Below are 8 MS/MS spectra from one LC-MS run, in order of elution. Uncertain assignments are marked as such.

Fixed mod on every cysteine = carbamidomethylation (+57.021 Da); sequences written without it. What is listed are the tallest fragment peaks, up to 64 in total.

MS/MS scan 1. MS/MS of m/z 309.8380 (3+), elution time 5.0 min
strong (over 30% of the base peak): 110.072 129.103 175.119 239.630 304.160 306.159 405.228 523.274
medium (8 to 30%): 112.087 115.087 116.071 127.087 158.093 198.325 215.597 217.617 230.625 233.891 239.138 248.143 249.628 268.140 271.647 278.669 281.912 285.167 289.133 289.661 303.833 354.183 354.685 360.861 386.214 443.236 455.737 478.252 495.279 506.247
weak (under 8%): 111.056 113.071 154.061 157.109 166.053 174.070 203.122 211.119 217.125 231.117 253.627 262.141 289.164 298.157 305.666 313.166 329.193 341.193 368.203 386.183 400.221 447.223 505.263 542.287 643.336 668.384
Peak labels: 175.119 y1, 306.159 y2, 405.228 y3, 542.287 y4, 271.647 y4 2+, 643.336 y5, 400.221 y6 2+, 285.167 b2, 386.214 b3, 523.274 b4, 262.141 b4 2+, 157.109 y1-H2O, 158.093 y1-NH3, 289.133 y2-NH3, 313.166 y5-H2O 2+, 268.140 b2-NH3, 368.203 b3-H2O, 505.263 b4-H2O, 506.247 b4-NH3, 253.627 b4-NH3 2+, 495.279 a4, 303.833 precursor-H2O 3+, 304.160 precursor-NH3 3+, 203.122 int VM-CO, 231.117 int VM, 110.072 immonium H, 112.087 immonium R-NH3
Sequence: QRTHVMR [confident, 99%]

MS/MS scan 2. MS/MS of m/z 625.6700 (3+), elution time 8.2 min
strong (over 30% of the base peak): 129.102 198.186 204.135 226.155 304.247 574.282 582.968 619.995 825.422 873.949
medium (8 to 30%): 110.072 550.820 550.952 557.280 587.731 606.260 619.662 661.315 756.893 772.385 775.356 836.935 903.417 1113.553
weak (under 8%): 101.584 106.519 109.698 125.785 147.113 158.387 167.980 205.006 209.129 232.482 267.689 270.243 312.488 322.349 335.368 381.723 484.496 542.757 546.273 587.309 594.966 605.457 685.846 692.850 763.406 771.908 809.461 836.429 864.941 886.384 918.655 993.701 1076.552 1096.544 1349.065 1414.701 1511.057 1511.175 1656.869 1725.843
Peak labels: 147.113 y1, 204.135 y2, 574.282 y6, 661.315 y7, 775.356 y8, 903.417 y9, 1113.553 y11, 557.280 y11 2+, 692.850 y13 2+, 756.893 y14 2+, 825.422 y15 2+, 873.949 y16 2+, 582.968 y16 3+, 226.155 b2, 381.723 b6 2+, 550.820 b9 2+, 771.908 b14 2+, 836.429 b15 2+, 864.941 b16 2+, 129.102 y1-H2O, 886.384 y9-NH3, 209.129 b2-NH3, 619.662 precursor-H2O 3+, 619.995 precursor-NH3 3+, 110.072 immonium H, 836.935 b15 2+ M+1
Sequence: KPHKRDPLQNSPGSEGK [confident, 99%]

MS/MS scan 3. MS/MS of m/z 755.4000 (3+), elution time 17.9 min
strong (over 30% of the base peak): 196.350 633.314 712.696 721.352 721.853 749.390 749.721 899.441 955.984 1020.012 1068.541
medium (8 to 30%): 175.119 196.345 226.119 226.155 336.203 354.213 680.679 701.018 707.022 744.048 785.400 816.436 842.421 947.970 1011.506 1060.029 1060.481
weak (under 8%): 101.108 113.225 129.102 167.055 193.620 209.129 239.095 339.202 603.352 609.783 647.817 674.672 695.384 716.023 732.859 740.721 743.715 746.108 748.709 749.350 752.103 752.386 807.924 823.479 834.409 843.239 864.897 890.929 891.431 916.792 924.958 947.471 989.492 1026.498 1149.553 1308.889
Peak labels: 175.119 y1, 633.314 y5, 1060.481 y9, 721.352 y12 2+, 785.400 y13 2+, 842.421 y14 2+, 899.441 y15 2+, 955.984 y16 2+, 1020.012 y17 2+, 1068.541 y18 2+, 712.696 y18 3+, 226.155 b2, 354.213 b3, 695.384 b6, 823.479 b7, 816.436 b14 2+, 924.958 b16 2+, 890.929 y15-NH3 2+, 947.471 y16-NH3 2+, 1011.506 y17-NH3 2+, 1060.029 y18-NH3 2+, 209.129 b2-NH3, 336.203 b3-H2O, 807.924 b14-NH3 2+, 101.108 a1, 749.390 precursor-H2O 3+, 749.721 precursor-NH3 3+, 226.119 int PQ, 339.202 int PQL, 721.853 y12 2+ M+1, 891.431 y15-NH3 2+ M+1
Sequence: KPQLNNKPQRPSQN(+0.98)GCQIR [probable, 95%]

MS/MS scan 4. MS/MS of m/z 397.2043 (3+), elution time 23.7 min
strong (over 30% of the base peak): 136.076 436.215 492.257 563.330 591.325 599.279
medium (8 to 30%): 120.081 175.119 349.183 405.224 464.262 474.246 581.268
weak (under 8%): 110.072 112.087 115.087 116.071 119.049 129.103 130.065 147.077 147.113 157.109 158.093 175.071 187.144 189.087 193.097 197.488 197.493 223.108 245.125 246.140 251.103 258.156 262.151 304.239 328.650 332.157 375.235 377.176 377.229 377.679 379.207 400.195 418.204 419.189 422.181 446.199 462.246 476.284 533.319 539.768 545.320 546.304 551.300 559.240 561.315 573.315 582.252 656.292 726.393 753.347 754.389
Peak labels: 175.119 y1, 262.151 y2, 349.183 y3, 436.215 y4, 599.279 y5, 258.156 b2, 405.224 b3, 492.257 b4, 591.325 b5, 754.389 b6, 157.109 y1-H2O, 158.093 y1-NH3, 245.125 y2-NH3, 332.157 y3-NH3, 418.204 y4-H2O, 419.189 y4-NH3, 581.268 y5-H2O, 582.252 y5-NH3, 474.246 b4-H2O, 573.315 b5-H2O, 377.229 a3, 464.262 a4, 563.330 a5, 726.393 a6, 147.077 int SS-CO, 175.071 int SS, 223.108 int YS-CO, 251.103 int YS, 112.087 immonium R-NH3, 120.081 immonium F, 136.076 immonium Y
Sequence: RTFSVYSSSR [confident, 99%]

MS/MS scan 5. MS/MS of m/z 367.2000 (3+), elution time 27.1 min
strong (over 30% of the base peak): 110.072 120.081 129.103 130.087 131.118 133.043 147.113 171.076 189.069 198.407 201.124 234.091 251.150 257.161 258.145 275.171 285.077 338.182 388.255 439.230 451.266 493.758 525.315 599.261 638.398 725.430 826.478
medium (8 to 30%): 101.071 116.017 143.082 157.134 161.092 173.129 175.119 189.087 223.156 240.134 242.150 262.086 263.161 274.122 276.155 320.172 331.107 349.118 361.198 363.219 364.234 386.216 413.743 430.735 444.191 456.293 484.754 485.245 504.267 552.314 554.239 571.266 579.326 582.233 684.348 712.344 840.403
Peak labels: 147.113 y1, 275.171 y2, 388.255 y3, 525.315 y4, 263.161 y4 2+, 638.398 y5, 725.430 y6, 363.219 y6 2+, 826.478 y7, 413.743 y7 2+, 493.758 y8 2+, 274.122 b2, 712.344 b6, 129.103 y1-H2O, 130.087 y1-NH3, 257.161 y2-H2O, 258.145 y2-NH3, 484.754 y8-H2O 2+, 485.245 y8-NH3 2+, 444.191 b4-H2O, 684.348 a6, 361.198 precursor-H2O 3+, 320.172 int SLH-H2O, 331.107 int CTS-H2O, 338.182 int SLH, 349.118 int CTS, 364.234 int LHI, 439.230 int TSLH, 451.266 int SLHI, 101.071 immonium Q, 110.072 immonium H, 133.043 immonium C(cam)
Sequence: ICTSLHIQK [probable, 90%]

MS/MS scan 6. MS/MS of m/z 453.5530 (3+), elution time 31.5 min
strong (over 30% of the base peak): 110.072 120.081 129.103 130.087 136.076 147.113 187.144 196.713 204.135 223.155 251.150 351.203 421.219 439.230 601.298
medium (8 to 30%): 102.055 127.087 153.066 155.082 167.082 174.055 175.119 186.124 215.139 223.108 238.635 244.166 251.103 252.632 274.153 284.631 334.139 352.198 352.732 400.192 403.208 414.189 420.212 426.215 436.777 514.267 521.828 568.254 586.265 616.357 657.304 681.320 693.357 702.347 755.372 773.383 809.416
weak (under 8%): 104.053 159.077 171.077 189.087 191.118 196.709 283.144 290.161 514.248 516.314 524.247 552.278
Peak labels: 147.113 y1, 204.135 y2, 351.203 y3, 514.267 y4, 601.298 y5, 702.347 y6, 773.383 y7, 251.150 b2, 352.198 b3, 439.230 b4, 586.265 b5, 657.304 b6, 129.103 y1-H2O, 130.087 y1-NH3, 186.124 y2-H2O, 755.372 y7-H2O, 421.219 b4-H2O, 568.254 b5-H2O, 284.631 b5-H2O 2+, 414.189 b8-H2O 2+, 223.155 a2, 171.077 int TS-H2O, 187.144 int LT-CO, 189.087 int TS, 215.139 int LT, 223.108 int SY-CO, 251.103 int SY, 104.053 immonium M, 110.072 immonium H, 120.081 immonium F, 136.076 immonium Y
Sequence: HLTSM(+15.99)ATSYFGK [confident, 99%]

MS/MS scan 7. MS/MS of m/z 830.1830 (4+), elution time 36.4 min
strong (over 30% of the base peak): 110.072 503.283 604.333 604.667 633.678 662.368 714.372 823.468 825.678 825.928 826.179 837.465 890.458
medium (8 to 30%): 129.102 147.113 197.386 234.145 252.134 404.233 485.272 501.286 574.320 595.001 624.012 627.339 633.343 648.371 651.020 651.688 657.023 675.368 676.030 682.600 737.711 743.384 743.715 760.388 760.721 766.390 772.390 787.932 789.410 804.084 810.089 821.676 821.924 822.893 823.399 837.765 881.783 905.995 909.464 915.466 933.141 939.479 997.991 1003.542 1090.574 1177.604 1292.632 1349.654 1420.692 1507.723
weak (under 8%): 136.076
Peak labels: 147.113 y1, 234.145 y2, 503.283 y5, 574.320 y6, 675.368 y7, 789.410 y8, 890.458 y9, 1003.542 y10, 1090.574 y11, 1177.604 y12, 1292.632 y13, 1349.654 y14, 1420.692 y15, 1507.723 y16, 822.893 y17 2+, 997.991 y21 2+, 404.233 b7 2+, 501.286 b9 2+, 662.368 b12 2+, 787.932 b15 2+, 837.465 b16 2+, 905.995 b17 2+, 604.333 b17 3+, 633.343 b18 3+, 657.023 b19 3+, 676.030 b20 3+, 714.372 b21 3+, 743.384 b22 3+, 772.390 b23 3+, 810.089 b24 3+, 881.783 b26 3+, 915.466 b27 3+, 129.102 y1-H2O, 485.272 y5-H2O, 825.678 precursor-H2O 4+, 825.928 precursor-NH3 4+, 252.134 int PPG, 110.072 immonium H, 604.667 b17 3+ M+1, 633.678 b18 3+ M+1, 743.715 b22 3+ M+1, 823.399 y17 2+ M+1, 826.179 precursor-NH3 4+ M+1
Sequence: PRNRPSVPPPPQPPGVHSAGDSSLTNTAPTASK [confident, 99%]

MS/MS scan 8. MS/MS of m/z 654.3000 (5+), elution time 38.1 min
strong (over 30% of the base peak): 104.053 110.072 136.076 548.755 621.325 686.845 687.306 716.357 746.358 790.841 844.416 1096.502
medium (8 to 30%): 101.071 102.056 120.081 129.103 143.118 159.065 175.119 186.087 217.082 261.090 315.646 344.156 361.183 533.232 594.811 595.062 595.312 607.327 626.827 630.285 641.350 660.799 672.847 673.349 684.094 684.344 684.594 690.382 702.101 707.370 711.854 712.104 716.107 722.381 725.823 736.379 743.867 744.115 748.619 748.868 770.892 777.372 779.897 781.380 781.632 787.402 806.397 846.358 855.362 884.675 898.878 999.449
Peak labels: 175.119 y1, 361.183 y3, 533.232 y5, 630.285 y6, 315.646 y6 2+, 687.306 y7, 344.156 y7 2+, 999.449 y10, 1096.502 y11, 548.755 y11 2+, 660.799 y13 2+, 790.841 y15 2+, 855.362 y16 2+, 898.878 y17 2+, 846.358 y16-H2O 2+, 101.071 immonium Q, 102.056 immonium E, 104.053 immonium M, 110.072 immonium H
Sequence: (+42.01)-MRPGTGAERGGLM(+15.99)VSEMESHPPSQGPGDGER [possible, 45%]; alternatively (+42.01)-M(+15.99)RPGTGAERGGLMVSEMESHPPSQGPGDGER [possible, 40%]
Too few site-determining ions to place the modification firmly.

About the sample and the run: The sample was prepared from Homo sapiens. Experimental condition: strain: HEK293; material: cells; fraction: 02. Enzyme used for proteolysis: trypsin. How were the ions fragmented? By HCD.